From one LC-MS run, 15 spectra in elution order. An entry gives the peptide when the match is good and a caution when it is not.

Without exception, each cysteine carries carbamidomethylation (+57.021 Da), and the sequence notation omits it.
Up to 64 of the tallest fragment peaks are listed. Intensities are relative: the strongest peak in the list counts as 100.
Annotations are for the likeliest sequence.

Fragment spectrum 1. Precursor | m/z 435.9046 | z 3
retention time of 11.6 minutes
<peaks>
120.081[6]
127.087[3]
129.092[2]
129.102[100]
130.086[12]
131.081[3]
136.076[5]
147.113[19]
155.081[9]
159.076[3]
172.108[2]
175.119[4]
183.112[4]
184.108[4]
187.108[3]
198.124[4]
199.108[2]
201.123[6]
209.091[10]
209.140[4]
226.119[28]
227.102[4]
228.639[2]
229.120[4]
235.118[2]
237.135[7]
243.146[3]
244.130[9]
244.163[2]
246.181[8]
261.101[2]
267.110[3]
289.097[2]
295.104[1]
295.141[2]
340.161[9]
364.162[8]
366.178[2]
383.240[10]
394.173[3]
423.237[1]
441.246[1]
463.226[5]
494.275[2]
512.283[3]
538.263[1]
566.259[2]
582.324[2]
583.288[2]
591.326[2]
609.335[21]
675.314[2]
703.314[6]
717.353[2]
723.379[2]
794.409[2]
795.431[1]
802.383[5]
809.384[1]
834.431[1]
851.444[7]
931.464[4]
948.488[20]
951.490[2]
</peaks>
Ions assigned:
- 147.113: y1 +K
- 246.181: y2 +V
- 383.240: y3 +H
- 512.283: y4 +E
- 609.335: y5 +P
- 723.379: y6 +N
- 794.409: y7 +A
- 851.444: y8 +G
- 948.488: y9 +P
- 229.120: b2 +ID
- 582.324: b6
- 129.102: y1-H2O
- 130.086: y1-NH3
- 494.275: y4-H2O
- 591.326: y5-H2O
- 931.464: y9-NH3
- 201.123: a2
- 226.119: int PGA
- 340.161: int PGAN
- 364.162: int PEH
- 366.178: int EHV
- 463.226: int PEHV
- 566.259: int PGANPE
Proposed peptide: IDKPGANPEHVK selected as M+1 (secure)
PTMs: none | Elemental formula: C57H93N17O18 | Neutral mass: 1304.692 Da (M+1 peak)

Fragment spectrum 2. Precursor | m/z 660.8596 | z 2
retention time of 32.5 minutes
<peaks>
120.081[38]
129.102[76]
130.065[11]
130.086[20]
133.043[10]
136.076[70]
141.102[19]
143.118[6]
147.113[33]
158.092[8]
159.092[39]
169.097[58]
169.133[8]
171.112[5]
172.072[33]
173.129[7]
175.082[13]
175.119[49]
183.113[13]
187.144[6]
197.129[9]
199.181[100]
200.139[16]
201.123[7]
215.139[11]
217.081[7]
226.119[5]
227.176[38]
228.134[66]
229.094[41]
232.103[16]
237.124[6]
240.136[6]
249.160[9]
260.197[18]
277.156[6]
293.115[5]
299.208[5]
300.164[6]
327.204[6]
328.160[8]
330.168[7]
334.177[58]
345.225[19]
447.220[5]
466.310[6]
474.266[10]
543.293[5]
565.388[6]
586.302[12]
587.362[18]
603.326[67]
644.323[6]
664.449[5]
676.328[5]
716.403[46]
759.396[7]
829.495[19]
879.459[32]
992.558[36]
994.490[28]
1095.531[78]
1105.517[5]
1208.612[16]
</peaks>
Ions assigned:
- 175.119: y1 +R
- 603.326: y5
- 716.403: y6 +L
- 829.495: y7 +I
- 992.558: y8 +Y
- 172.072: b2 +NG
- 229.094: b3 +G
- 328.160: b4 +V
- 158.092: y1-NH3
- 586.302: b6-H2O
- 136.076: immonium Y
Proposed peptide: NGGVYILPPYAR selected as M+1 (secure)
PTMs: none | Elemental formula: C62H94N16O16 | Neutral mass: 1319.705 Da (M+1 peak)

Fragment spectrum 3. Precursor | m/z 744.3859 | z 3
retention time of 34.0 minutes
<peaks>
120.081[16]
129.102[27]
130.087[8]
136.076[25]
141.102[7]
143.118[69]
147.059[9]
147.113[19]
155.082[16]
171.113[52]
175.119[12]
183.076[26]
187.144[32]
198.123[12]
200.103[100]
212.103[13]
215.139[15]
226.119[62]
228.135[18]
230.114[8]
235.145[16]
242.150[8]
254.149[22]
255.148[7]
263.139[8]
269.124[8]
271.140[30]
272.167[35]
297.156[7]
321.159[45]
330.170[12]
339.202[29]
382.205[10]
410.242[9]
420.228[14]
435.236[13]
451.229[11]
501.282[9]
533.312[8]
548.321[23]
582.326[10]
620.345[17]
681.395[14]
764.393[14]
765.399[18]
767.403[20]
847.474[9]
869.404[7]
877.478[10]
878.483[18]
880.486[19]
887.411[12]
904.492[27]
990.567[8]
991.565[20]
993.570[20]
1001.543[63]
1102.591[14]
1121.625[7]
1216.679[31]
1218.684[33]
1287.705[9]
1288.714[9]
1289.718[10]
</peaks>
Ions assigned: none
Proposed peptide: none found
Neutral mass: 2230.136 Da

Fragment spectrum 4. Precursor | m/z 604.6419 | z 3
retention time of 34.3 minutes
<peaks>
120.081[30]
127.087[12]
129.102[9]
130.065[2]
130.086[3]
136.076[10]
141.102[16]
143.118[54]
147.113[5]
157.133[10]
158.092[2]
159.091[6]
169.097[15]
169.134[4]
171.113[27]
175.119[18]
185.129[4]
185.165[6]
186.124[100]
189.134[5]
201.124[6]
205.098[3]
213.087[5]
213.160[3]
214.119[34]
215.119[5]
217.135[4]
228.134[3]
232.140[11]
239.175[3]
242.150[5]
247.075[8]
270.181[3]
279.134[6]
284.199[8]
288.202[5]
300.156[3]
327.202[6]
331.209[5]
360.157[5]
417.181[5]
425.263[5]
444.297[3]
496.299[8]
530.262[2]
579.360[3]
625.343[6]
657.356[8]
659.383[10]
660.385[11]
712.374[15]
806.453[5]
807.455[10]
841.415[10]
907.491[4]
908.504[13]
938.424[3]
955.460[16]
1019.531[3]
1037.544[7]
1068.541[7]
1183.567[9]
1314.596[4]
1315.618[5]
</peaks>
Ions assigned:
- 175.119: y1 +R
- 288.202: y2 +I
- 425.263: y3 +H
- 496.299: y4 +A
- 625.343: y5 +E
- 712.374: y6 +S
- 841.415: y7 +E
- 955.460: y8 +N
- 1068.541: y9 +L
- 1183.567: y10 +D
- 1314.596: y11 +M
- 214.119: b2 +NV
- 327.202: b3 +L
- 1315.618: b12
- 158.092: y1-NH3
- 938.424: y8-NH3
- 186.124: a2
- 270.181: int VLG
- 284.199: int LGI
- 360.157: int IMD
- 417.181: int GIMD
- 215.119: b2 iso1
Proposed peptide: NVLGIMDLNESEAHIR selected as M+1 (secure)
PTMs: none | Elemental formula: C76H127N23O26S | Neutral mass: 1810.904 Da (M+1 peak)

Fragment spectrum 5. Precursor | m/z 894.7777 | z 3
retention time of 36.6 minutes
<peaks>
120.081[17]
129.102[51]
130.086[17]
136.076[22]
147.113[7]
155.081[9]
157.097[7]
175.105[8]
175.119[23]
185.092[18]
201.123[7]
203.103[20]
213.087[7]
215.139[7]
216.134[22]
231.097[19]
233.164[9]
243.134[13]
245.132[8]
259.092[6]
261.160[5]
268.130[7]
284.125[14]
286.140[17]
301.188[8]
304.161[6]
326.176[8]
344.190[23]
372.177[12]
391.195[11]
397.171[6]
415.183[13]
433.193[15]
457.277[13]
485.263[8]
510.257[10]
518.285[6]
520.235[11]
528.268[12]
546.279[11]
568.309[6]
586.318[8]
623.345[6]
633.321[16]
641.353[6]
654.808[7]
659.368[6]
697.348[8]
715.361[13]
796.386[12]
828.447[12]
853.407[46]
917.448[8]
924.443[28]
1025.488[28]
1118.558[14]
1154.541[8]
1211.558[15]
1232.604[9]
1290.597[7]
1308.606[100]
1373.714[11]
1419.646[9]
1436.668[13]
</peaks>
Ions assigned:
- 175.119: y1 +R
- 391.195: y3 +TD
- 520.235: y4 +E
- 633.321: y5 +L
- 796.386: y6 +Y
- 853.407: y7 +G
- 924.443: y8 +A
- 1025.488: y9 +T
- 1154.541: y10 +E
- 1211.558: y11 +G
- 1308.606: y12 +P
- 654.808: y12^2+
- 1436.668: y13 +Q
- 203.103: b2 +TT
- 433.193: b4 +TE
- 546.279: b5 +L
- 659.368: b6 +L
- 917.448: b8 +EE
- 1373.714: b12
- 1290.597: y12-H2O
- 1419.646: y13-NH3
- 185.092: b2-H2O
- 286.140: b3-H2O
- 415.183: b4-H2O
- 528.268: b5-H2O
- 641.353: b6-H2O
- 175.105: a2
- 518.285: a5
- 155.081: int PG
- 201.123: int IS
- 213.087: int TE-H2O
- 215.139: int EL-CO
- 216.134: int SK
- 231.097: int TE
- 243.134: int EL
- 259.092: int EE
- 284.125: int PGE
- 372.177: int LEE
- 457.277: int ISKQ
- 485.263: int ELLE
- 136.076: immonium Y
Proposed peptide: TTTELLEEISKQPGETAGYLETDR selected as M+1 (secure)
PTMs: none | Elemental formula: C114H185N29O45 | Neutral mass: 2681.311 Da (M+1 peak)

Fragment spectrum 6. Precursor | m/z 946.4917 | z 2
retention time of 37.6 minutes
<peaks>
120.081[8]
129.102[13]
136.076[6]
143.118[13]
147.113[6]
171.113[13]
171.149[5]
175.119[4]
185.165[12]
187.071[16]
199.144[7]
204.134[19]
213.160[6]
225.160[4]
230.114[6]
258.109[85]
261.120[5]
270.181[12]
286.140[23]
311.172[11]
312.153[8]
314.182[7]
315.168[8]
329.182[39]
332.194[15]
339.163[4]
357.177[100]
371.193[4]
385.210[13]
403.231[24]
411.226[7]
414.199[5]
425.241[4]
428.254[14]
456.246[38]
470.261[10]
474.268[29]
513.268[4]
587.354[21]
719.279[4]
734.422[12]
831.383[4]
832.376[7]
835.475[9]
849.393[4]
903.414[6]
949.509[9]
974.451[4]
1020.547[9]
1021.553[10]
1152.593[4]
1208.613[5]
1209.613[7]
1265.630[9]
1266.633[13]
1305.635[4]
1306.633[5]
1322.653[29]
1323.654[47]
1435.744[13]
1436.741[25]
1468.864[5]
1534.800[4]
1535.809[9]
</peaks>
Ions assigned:
- 147.113: y1 +K
- 204.134: y2 +G
- 332.194: y3 +Q
- 403.231: y4 +A
- 474.268: y5 +A
- 587.354: y6 +L
- 734.422: y7 +F
- 835.475: y8 +T
- 949.509: y9 +N
- 1020.547: y10 +A
- 1208.613: y12 +GM
- 1265.630: y13 +G
- 1322.653: y14 +G
- 1435.744: y15 +I
- 1534.800: y16 +V
- 187.071: b2 +AD
- 258.109: b3 +A
- 357.177: b4 +V
- 456.246: b5 +V
- 129.102: y1-H2O
- 314.182: y3-H2O
- 315.168: y3-NH3
- 1305.635: y14-NH3
- 339.163: b4-H2O
- 230.114: a3
- 329.182: a4
- 428.254: a5
- 143.118: int AV-CO
- 171.113: int AV
- 171.149: int VV-CO
- 185.165: int VI-CO
- 199.144: int VV
- 213.160: int VI
- 270.181: int AVV
- 286.140: int DAV
- 385.210: int DAVV
- 120.081: immonium F
- 1021.553: y10 iso1
- 1209.613: y12 iso1
- 1266.633: y13 iso1
- 1306.633: y14-NH3 iso1
- 1323.654: y14 iso1
- 1436.741: y15 iso1
- 1535.809: y16 iso1
Proposed peptide: ADAVVIGGGMANTFLAAQGK selected as M+1 (secure)
PTMs: none | Elemental formula: C82H135N23O26S | Neutral mass: 1890.969 Da (M+1 peak)

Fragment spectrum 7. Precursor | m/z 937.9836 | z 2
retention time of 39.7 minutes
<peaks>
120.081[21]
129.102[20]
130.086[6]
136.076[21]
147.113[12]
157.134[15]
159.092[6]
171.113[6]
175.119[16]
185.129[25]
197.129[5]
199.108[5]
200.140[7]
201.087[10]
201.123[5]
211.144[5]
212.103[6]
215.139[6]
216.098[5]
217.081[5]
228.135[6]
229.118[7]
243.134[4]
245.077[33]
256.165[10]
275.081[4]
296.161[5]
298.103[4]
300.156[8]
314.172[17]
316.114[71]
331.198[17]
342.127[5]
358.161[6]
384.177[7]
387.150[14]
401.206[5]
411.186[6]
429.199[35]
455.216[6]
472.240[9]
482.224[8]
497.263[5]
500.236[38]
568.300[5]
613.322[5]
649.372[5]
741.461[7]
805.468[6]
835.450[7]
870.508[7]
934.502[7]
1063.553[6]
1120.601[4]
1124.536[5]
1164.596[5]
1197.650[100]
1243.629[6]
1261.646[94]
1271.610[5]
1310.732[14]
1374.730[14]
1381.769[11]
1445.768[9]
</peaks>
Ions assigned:
- 175.119: y1 +R
- 805.468: y7
- 934.502: y8 +E
- 1063.553: y9 +E
- 1164.596: y10 +T
- 1261.646: y11 +P
- 1374.730: y12 +L
- 1445.768: y13 +A
- 245.077: b2 +DE
- 316.114: b3 +A
- 429.199: b4 +L
- 500.236: b5 +A
- 613.322: b6 +L
- 741.461: y7-CH4SO
- 870.508: y8-CH4SO
- 1197.650: y11-CH4SO
- 1243.629: y11-H2O
- 1310.732: y12-CH4SO
- 1381.769: y13-CH4SO
- 298.103: b3-H2O
- 411.186: b4-H2O
- 482.224: b5-H2O
- 217.081: a2
- 401.206: a4
- 472.240: a5
- 157.134: int AL-CO
- 171.113: int PT-CO
- 185.129: int AL
- 199.108: int PT
- 201.087: int EA
- 211.144: int LP
- 256.165: int ALA
- 296.161: int EAL-H2O
- 314.172: int EAL
Proposed peptide: DEALALPTEESVM(+15.99)IALR selected as M+1 (secure)
PTMs: oxidation on M13 | Elemental formula: C80H136N20O29S | Neutral mass: 1873.953 Da (M+1 peak)

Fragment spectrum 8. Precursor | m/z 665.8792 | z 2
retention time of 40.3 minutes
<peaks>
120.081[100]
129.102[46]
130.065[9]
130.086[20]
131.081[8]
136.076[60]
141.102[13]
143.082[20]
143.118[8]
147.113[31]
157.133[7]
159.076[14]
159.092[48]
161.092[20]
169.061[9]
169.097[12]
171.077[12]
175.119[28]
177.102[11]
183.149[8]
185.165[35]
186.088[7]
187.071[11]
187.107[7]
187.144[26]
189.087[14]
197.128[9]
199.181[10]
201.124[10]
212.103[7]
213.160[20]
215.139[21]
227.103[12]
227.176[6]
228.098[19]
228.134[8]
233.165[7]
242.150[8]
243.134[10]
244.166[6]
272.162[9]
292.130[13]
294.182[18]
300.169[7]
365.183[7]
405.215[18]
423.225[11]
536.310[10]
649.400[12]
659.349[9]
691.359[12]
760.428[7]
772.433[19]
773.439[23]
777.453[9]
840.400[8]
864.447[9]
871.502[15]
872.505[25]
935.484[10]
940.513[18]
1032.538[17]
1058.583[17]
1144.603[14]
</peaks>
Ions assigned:
- 175.119: y1 +R
- 659.349: y5
- 772.433: y6 +I
- 871.502: y7 +V
- 159.076: b2 +SA
- 272.162: b3 +L
- 131.081: a2
- 244.166: a3
- 159.092: immonium W
- 773.439: y6 iso1
- 872.505: y7 iso1
Proposed peptide: SALWVIEQLNR selected as M+2 (favoured)
Neutral mass: 1329.744 Da (M+2 peak)

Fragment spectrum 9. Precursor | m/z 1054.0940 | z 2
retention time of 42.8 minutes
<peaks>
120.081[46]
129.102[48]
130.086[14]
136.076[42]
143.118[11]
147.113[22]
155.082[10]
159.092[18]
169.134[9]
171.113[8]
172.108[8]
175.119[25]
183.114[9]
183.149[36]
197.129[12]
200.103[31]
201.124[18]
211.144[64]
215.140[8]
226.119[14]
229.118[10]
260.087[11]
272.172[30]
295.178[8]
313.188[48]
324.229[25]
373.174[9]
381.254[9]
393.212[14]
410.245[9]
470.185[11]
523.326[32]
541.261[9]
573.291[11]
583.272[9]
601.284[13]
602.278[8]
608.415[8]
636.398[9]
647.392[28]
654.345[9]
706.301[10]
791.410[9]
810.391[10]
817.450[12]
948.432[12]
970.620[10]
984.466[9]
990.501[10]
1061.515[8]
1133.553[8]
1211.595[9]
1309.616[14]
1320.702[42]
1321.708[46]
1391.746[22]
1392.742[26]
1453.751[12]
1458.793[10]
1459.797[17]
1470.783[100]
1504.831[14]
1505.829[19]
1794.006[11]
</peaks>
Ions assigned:
- 147.113: y1 +K
- 817.450: y7
- 1470.783: y14
- 1794.006: y17 +PLI
- 200.103: b2 +QA
- 313.188: b3 +L
- 410.245: b4 +P
- 523.326: b5 +L
- 1504.831: b15
- 129.102: y1-H2O
- 130.086: y1-NH3
- 1453.751: y14-NH3
- 295.178: b3-H2O
- 393.212: b4-NH3
- 172.108: a2
- 324.229: int LPL
- 381.254: int LIPG
- 541.261: int PGSGEI
- 1505.829: b15 iso1
Proposed peptide: QALPLIPGSGEIINTDNLIK selected as M+1 (probable)
PTMs: none | Elemental formula: C94H160N24O30 | Neutral mass: 2106.173 Da (M+1 peak)

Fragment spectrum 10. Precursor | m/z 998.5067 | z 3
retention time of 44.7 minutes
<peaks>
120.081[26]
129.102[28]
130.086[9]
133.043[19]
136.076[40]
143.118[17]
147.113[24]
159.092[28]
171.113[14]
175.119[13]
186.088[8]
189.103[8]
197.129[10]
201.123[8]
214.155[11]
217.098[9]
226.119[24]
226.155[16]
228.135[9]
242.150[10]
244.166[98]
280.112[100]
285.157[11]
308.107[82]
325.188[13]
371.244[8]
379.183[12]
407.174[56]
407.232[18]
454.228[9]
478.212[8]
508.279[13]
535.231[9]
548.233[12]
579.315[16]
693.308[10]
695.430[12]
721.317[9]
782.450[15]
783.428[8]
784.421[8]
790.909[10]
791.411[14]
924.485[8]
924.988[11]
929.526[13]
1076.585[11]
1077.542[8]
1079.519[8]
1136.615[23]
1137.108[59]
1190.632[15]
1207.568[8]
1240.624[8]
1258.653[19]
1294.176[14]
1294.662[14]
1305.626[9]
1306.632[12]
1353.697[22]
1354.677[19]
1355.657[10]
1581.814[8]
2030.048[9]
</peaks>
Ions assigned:
- 147.113: y1 +K
- 244.166: y2 +P
- 407.232: y3 +Y
- 508.279: y4 +T
- 579.315: y5 +A
- 1136.615: y20^2+
- 308.107: b2 +CF
- 407.174: b3 +V
- 478.212: b4 +A
- 535.231: b5 +G
- 721.317: b6 +W
- 129.102: y1-H2O
- 130.086: y1-NH3
- 226.155: y2-H2O
- 2030.048: y18-NH3
- 133.043: a1
- 280.112: a2
- 379.183: a3
- 143.118: int VA-CO
- 171.113: int VA
- 226.119: int PQ
- 228.135: int QV
- 325.188: int PQV
- 454.228: int PQVE
- 120.081: immonium F
- 136.076: immonium Y
- 159.092: immonium W
- 1137.108: y20^2+ iso1
Proposed peptide: CFVAGWPQVEAFQARPDDLLIATYPK selected as M+1 (uncertain); else CFVAGWPQVEAFQ(+0.98)ARPDDLLIATYPK (outside chance); else CFVAGWPQ(+0.98)VEAFQARPDDLLIATYPK (outside chance)
Neutral mass: 2992.498 Da (M+1 peak)

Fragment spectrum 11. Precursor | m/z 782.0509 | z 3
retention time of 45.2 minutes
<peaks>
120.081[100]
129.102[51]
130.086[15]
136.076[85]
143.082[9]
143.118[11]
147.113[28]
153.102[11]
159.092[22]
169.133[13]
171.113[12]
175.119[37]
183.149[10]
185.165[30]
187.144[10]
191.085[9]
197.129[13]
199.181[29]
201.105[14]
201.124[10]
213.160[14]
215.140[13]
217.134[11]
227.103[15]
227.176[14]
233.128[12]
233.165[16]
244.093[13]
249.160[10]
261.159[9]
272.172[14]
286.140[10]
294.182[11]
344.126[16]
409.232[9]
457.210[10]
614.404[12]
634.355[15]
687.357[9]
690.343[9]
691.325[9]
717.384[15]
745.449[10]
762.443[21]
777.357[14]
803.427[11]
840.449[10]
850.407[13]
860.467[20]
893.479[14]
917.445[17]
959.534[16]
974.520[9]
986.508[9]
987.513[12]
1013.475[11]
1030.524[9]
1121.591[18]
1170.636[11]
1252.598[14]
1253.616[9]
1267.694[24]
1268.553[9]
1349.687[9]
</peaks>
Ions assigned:
- 147.113: y1 +K
- 294.182: y2 +F
- 850.407: y8
- 1013.475: y9 +Y
- 917.445: b9
- 1030.524: b10 +I
- 129.102: y1-H2O
- 130.086: y1-NH3
- 191.085: a2
- 120.081: immonium F
- 136.076: immonium Y
Proposed peptide: SMADKLAAEILDAYNEQGGAFK selected as M+2 (probable)
PTMs: none | Elemental formula: C102H160N26O35S | Neutral mass: 2343.131 Da (M+2 peak)

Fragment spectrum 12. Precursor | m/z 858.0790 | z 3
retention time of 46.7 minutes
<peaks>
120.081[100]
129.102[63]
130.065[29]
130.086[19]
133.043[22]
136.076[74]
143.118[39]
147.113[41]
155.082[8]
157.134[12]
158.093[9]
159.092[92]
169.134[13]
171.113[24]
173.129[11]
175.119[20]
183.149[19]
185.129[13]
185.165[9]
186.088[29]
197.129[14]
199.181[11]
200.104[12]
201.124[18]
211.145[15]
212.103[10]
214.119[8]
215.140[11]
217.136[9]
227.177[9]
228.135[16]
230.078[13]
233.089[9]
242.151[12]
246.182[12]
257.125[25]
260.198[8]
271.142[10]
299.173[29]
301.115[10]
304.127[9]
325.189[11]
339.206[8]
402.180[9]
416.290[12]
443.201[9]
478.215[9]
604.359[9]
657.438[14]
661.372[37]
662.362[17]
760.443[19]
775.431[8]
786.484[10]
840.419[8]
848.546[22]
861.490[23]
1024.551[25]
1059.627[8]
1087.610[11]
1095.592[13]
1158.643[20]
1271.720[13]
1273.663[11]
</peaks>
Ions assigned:
- 147.113: y1 +K
- 260.198: y2 +I
- 661.372: y7
- 760.443: y8 +V
- 861.490: y9 +T
- 1024.551: y10 +Y
- 1095.592: y11 +A
- 171.113: b2 +GI
- 299.173: b3 +Q
- 129.102: y1-H2O
- 130.086: y1-NH3
- 143.118: a2
- 157.134: int AI-CO
- 158.093: int NA-CO
- 173.129: int TV-CO
- 183.149: int PI-CO
- 185.129: int AI
- 186.088: int NA
- 200.104: int GAA
- 201.124: int TV
- 211.145: int PI
- 228.135: int VGA
- 242.151: int IQ
- 339.206: int IQP
- 120.081: immonium F
- 133.043: immonium C(cam)
- 136.076: immonium Y
- 159.092: immonium W
Proposed peptide: GIQPICFENACWAYTVGAAMAIK selected as M+1 (probable)
PTMs: only the fixed ones | Elemental formula: C115H175N29O32S3 | Neutral mass: 2571.215 Da (M+1 peak)

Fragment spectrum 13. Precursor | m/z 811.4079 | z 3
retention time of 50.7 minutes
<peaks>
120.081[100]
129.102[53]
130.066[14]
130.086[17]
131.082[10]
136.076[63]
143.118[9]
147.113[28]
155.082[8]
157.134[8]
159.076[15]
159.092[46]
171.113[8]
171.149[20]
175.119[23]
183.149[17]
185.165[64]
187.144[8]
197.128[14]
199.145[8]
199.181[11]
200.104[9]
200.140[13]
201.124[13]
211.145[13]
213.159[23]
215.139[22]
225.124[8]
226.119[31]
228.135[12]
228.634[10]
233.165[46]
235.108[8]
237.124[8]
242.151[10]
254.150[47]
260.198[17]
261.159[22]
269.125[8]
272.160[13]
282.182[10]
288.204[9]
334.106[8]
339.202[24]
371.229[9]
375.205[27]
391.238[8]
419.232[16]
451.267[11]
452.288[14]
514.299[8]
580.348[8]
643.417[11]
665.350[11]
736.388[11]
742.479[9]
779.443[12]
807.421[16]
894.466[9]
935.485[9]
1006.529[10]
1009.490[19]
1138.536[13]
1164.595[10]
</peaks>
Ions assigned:
- 175.119: y1 +R
- 288.204: y2 +L
- 451.267: y3 +Y
- 779.443: y6 +TNL
- 894.466: y7 +D
- 1009.490: y8 +D
- 1138.536: y9 +E
- 213.159: b2 +VI
- 371.229: b4 +SA
- 282.182: b3-H2O
- 452.288: b5-H2O
- 185.165: a2
- 254.150: int ISA-H2O
- 272.160: int ISA
- 334.106: int ADM(+15.99)
- 136.076: immonium Y
Proposed peptide: VISAVTYIADM(+15.99)LEDDTNLYLR selected as M+1 (probable)
PTMs: oxidation on M11 | Elemental formula: C107H171N25O37S | Neutral mass: 2431.202 Da (M+1 peak)

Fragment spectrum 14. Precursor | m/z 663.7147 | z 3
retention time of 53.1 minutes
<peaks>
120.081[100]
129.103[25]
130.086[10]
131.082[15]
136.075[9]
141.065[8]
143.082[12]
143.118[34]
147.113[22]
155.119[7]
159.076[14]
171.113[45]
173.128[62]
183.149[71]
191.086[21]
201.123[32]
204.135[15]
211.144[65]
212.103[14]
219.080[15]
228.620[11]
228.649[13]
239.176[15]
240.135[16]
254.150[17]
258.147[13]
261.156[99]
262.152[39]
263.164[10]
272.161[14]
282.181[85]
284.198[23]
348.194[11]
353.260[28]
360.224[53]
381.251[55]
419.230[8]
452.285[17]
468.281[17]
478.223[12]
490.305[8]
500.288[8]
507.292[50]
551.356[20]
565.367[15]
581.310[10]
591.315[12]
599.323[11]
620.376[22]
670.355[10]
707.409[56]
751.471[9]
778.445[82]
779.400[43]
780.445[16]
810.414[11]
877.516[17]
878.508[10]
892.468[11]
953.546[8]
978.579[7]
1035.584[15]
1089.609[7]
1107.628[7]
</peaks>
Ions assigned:
- 147.113: y1 +K
- 204.135: y2 +G
- 261.156: y3 +G
- 131.082: y3^2+
- 360.224: y4 +V
- 507.292: y5 +F
- 254.150: y5^2+
- 620.376: y6 +L
- 707.409: y7 +S
- 778.445: y8 +A
- 877.516: y9 +V
- 1035.584: y11 +GT
- 171.113: b2 +LG
- 284.198: b3 +I
- 381.251: b4 +P
- 565.367: b6 +LA
- 751.471: b8 +VS
- 953.546: b10 +MA
- 129.103: y1-H2O
- 130.086: y1-NH3
- 143.118: a2
- 141.065: int GT-H2O
- 159.076: int GT
- 173.128: int TV-CO
- 183.149: int IP-CO
- 191.086: int SM-CO
- 201.123: int TV
- 211.144: int IP
- 219.080: int SM
- 240.135: int AVS-H2O
- 258.147: int AVS
- 272.161: int TVA
- 282.181: int PLA
- 348.194: int SLF
- 419.230: int ASLF
- 468.281: int PLAVS
- 599.323: int PLAVSM
- 120.081: immonium F
Proposed peptide: LGIPLAVSMAGTVASLFVGGK selected as M+1 (secure)
PTMs: none | Elemental formula: C91H154N22O25S | Neutral mass: 1988.122 Da (M+1 peak)

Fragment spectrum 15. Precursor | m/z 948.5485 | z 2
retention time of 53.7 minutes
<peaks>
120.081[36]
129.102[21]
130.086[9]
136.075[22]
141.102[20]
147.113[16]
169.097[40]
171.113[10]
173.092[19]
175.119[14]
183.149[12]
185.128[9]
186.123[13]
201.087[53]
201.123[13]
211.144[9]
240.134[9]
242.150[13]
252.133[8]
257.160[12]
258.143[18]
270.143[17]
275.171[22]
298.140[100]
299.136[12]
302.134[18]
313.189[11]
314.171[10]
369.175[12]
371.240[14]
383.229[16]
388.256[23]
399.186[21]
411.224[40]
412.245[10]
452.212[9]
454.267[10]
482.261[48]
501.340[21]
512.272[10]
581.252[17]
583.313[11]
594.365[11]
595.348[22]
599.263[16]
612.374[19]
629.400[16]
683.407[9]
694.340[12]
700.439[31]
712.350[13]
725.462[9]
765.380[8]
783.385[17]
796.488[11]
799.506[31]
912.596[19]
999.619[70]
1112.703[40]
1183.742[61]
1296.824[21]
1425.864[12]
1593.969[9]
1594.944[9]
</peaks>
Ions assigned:
- 147.113: y1 +K
- 275.171: y2 +Q
- 388.256: y3 +I
- 501.340: y4 +L
- 629.400: y5 +Q
- 700.439: y6 +A
- 799.506: y7 +V
- 912.596: y8 +I
- 999.619: y9 +S
- 1112.703: y10 +I
- 1183.742: y11 +A
- 1296.824: y12 +I
- 1425.864: y13 +E
- 1593.969: y15 +PA
- 201.087: b2 +AE
- 302.134: b3 +T
- 399.186: b4 +P
- 599.263: b6 +AE
- 712.350: b7 +I
- 783.385: b8 +A
- 129.102: y1-H2O
- 130.086: y1-NH3
- 257.160: y2-H2O
- 258.143: y2-NH3
- 612.374: y5-NH3
- 683.407: y6-NH3
- 452.212: b5-H2O
- 581.252: b6-H2O
- 694.340: b7-H2O
- 765.380: b8-H2O
- 173.092: a2
- 141.102: int PA-CO
- 169.097: int PA
- 171.113: int VA
- 185.128: int IA
- 201.123: int IS
- 242.150: int QL
- 252.133: int TPA-H2O
- 270.143: int TPA
- 298.140: int PAE
- 313.189: int AQL
- 314.171: int AEI
- 411.224: int PAEI
- 482.261: int PAEIA
- 595.348: int PAEIAI
Proposed peptide: AETPAEIAISIVAQLIQK selected as M+1 (secure)
PTMs: none | Elemental formula: C85H147N21O27 | Neutral mass: 1895.082 Da (M+1 peak)

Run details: Digestion: trypsin. Spectra from Q Exactive HF, fragmentation method HCD.